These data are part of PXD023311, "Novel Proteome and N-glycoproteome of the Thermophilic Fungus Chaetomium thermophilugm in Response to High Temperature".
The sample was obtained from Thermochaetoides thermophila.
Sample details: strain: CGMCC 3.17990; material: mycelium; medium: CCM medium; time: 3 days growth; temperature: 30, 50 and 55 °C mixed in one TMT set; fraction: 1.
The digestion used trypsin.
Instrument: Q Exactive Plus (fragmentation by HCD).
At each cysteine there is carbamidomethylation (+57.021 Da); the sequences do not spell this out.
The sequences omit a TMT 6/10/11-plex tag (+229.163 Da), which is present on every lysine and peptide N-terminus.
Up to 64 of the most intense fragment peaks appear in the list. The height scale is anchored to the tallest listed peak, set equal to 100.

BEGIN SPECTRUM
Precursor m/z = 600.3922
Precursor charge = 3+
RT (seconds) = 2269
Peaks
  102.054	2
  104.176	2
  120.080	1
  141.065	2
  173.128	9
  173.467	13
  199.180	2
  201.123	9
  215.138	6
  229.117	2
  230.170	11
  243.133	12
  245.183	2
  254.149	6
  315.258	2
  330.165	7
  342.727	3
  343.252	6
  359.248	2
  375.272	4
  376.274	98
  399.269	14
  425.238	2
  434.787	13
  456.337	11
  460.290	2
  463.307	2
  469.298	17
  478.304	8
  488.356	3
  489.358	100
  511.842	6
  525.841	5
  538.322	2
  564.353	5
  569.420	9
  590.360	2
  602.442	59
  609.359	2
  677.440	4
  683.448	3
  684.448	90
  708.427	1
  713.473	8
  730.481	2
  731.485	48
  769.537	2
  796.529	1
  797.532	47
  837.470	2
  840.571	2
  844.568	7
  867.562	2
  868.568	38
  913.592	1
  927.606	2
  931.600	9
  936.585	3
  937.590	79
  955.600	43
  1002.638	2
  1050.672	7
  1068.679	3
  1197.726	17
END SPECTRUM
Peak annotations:
- immonium E, 102.054
- int SL-CO, 173.128
- int SL, 201.123
- int LE-CO, 215.138
- int LD, 229.117
- whole tag, 230.170
- int LE, 243.133
- y2(2+), 245.183
- a1, 315.258
- int SLE, 330.165
- b1, 343.252
- y1-NH3, 359.248
- y1, 376.274
- b2, 456.337
- int LELL, 469.298
- y2, 489.358
- b3, 569.420
- y3, 602.442
- b4, 684.448
- y4-H2O, 713.473
- y4, 731.485
- a5, 769.537
- b5, 797.532
- a6, 840.571
- y5, 844.568
- b6, 868.568
- y6-H2O, 913.592
- a7, 927.606
- y6, 931.600
- b7-H2O, 937.590
- b7, 955.600
- y7, 1002.638
- b8-H2O, 1050.672
- b8, 1068.679
- b9, 1197.726
Proposed sequence: IILDLASLELLK
Conf.: high
Elemental formula: C79[13C]8H153N15[15N]2O22
Error: -2.1 ppm
Bond coverage: 11 of 11
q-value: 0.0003
Protein: Putative iron-sulfur protein (CTHT_0071210, G0SFK9)
Protein positions: 784-795
Protein's organism: Chaetomium thermophilum
Observed mass: 1798.155 Da